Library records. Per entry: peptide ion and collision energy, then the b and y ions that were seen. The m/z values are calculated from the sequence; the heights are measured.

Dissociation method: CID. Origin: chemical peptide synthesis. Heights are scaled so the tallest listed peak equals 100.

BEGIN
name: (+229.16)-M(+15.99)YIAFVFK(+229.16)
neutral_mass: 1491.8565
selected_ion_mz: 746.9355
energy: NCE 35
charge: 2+
376.2757/38 y1
377.2056/26 b1
477.3047/7 y6++
523.3442/88 y2
540.2689/22 b2
622.4125/49 y3
653.3530/41 b3
724.3901/34 b4
769.4810/61 y4
840.5181/100 y5
871.4586/28 b5
953.6022/38 y6
970.5269/31 b6
1116.6655/45 y7
1117.5953/43 b7
END

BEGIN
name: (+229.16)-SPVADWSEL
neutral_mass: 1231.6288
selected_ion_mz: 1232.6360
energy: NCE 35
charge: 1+
513.3234/11 b3
584.3605/11 b4
699.3875/100 b5
885.4668/27 b6
916.4411/22 y8
972.4988/22 b7
1101.5414/47 b8
END

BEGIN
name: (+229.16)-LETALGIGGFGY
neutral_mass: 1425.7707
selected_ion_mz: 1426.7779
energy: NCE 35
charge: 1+
472.2969/16 b2
573.3445/25 b3
644.3817/49 b4
670.3195/1 y7
757.4657/67 b5
783.4036/3 y8
814.4872/100 b6
854.4407/1 y9
927.5712/98 b7
955.4883/1 y10
984.5927/38 b8
1041.6141/39 b9
1084.5310/2 y11
1188.6826/75 b10
1245.7041/35 b11
END

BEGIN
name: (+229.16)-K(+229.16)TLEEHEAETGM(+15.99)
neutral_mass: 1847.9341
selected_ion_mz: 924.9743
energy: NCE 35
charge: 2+
324.1224/1 y3
524.2021/2 y5
587.4281/5 b1
598.8556/20 b6++
653.2447/1 y6
663.3769/35 b7++
688.4758/3 b2
698.8954/50 b8++
763.4167/100 b9++
790.3036/6 y7
801.5599/5 b3
813.9406/32 b10++
842.4514/25 b11++
930.6024/10 b4
1048.3888/1 y9
1059.6450/18 b5
1161.4729/1 y10
1196.7040/9 b6
1262.5205/2 y11
1325.7466/8 b7
1396.7837/3 b8
1525.8263/1 b9
END

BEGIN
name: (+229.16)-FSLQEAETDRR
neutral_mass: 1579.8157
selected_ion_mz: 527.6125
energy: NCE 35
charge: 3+
166.1137/100 y2++
175.1190/13 y1
223.6271/2 y3++
274.1510/19 y4++
331.2201/12 y2
338.6723/2 y5++
374.1908/87 y6++
377.2386/5 b1
438.7121/3 y7++
446.2470/5 y3
464.2707/12 b2
502.7414/2 y8++
547.2947/4 y4
559.2834/7 y9++
577.3547/30 b3
602.7994/5 y10++
676.3373/15 y5
703.8593/27 b10++
705.4133/23 b4
747.3744/3 y6
834.4559/39 b5
876.4170/1 y7
905.4930/4 b6
1034.5356/8 b7
1250.6102/65 b9
END

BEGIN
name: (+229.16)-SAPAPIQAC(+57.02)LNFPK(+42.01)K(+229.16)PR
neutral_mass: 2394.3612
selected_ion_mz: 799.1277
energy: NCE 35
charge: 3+
272.1717/7 y2
315.2184/3 y3++
317.2022/11 b1
388.2393/18 b2
400.2712/4 y4++
448.7976/15 y5++
485.2921/5 b3
522.3318/13 y6++
556.3292/53 b4
579.3533/13 y7++
629.4296/15 y3
635.8953/11 y8++
653.3820/9 b5
715.9106/10 y9++
751.4292/20 y10++
766.4661/100 b6
815.4584/9 y11++
872.0005/5 y12++
883.9767/3 b14++
894.5247/21 b7
896.5879/65 y5
920.5269/41 y13++
956.0454/11 y14++
965.5618/11 b8
1004.5718/61 y15++
1040.0903/17 y16++
1043.6564/22 y6
1062.6056/15 b15++
1111.1320/26 b16++
1125.5924/6 b9
1157.6992/19 y7
1238.6765/9 b10
1270.7833/10 y8
1352.7194/6 b11
1430.8140/6 y9
1499.7878/3 b12
1501.8511/6 y10
1629.9097/2 y11
END

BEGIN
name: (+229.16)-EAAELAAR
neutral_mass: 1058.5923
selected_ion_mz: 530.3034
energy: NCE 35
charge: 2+
175.1190/21 y1
246.1561/5 y2
315.6821/1 y6++
317.1932/6 y3
359.2128/22 b1
430.2773/64 y4
501.2870/28 b3
559.3198/5 y5
630.3569/100 y6
701.3940/41 y7
743.4137/42 b5
814.4508/53 b6
885.4879/38 b7
END

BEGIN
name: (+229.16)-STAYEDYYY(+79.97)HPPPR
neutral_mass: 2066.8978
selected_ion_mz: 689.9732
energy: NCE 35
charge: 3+
233.6423/2 y4++
272.1717/4 y2
302.1717/4 y5++
369.2245/12 y3
418.2499/2 b2
423.6866/9 y6++
466.2773/100 y4
489.2870/11 b3
505.2182/16 y7++
586.7499/50 y8++
603.3362/18 y5
644.2634/16 y9++
652.3503/15 b4
708.7847/1 y10++
781.3929/16 b5
790.3163/3 y11++
801.8212/45 b10++
846.3658/28 y6
850.3476/9 b11++
876.3587/2 y13++
896.4199/58 b6
898.8740/7 b12++
947.4003/3 b13++
1009.4291/14 y7
1059.4833/27 b7
1172.4924/2 y8
1222.5465/11 b8
1287.5194/2 y9
1465.5762/18 b9
END

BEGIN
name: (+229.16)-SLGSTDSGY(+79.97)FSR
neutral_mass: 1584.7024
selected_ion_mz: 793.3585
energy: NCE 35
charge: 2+
262.1510/18 y2
317.2022/91 b1
398.6549/1 y6++
409.2194/32 y3
430.2863/98 b2
456.1684/3 y7++
487.3078/79 b3
506.6922/9 y8++
550.2083/2 y9++
574.3398/83 b4
652.2491/14 y4
675.3875/87 b5
709.2705/40 y5
790.4144/2 b6
796.3026/29 y6
877.4465/40 b7
911.3295/51 y7
934.4679/44 b8
1012.3772/50 y8
1099.4092/45 y9
1156.4307/100 y10
1177.4976/53 b9
1269.5148/50 y11
1324.5660/27 b10
1411.5980/36 b11
END